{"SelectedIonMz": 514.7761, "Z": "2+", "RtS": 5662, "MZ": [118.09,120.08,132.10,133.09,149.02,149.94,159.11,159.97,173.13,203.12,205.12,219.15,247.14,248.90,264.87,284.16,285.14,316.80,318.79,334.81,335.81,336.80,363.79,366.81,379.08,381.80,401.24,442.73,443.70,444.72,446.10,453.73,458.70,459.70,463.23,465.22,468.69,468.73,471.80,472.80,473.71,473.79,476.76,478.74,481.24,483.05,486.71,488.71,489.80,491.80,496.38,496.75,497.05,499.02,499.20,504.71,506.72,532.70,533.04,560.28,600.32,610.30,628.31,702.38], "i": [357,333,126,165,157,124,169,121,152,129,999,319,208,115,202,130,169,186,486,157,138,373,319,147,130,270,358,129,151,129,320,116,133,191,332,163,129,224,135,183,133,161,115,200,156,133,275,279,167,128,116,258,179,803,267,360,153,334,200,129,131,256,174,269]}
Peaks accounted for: 118.09 y1+ | 205.12 y2+ | 401.24 y4+ | 247.14 b2+ | 481.24 b4+ | 628.31 b5+ | 463.23 b4-H2O+ | 610.30 b5-H2O+ | 219.15 a2+ | 600.32 a5+ | 284.16 int(PVS) | 120.08 Imm-F
Top hit: FVFSFPVSV [99%]
Mods: none; Calculated mass: 1027.5379 Da; Explained intensity: 26%; Bond coverage: 5 of 8; Precursor neutral mass: 1027.538 Da; Stretches of unproven order: F1-V2, F3-S4, P6-V7

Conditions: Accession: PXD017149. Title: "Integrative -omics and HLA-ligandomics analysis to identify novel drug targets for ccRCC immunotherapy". The sample was prepared from Homo sapiens. Experimental condition: material: tumor tissue; clinical group: clear cell renal cell carcinoma; extract: HLA class I peptides (W6/32 immunoprecipitation). Protease treatment was omitted before the peptides were measured. The instrument was LTQ Orbitrap, and the fragmentation method was HCD.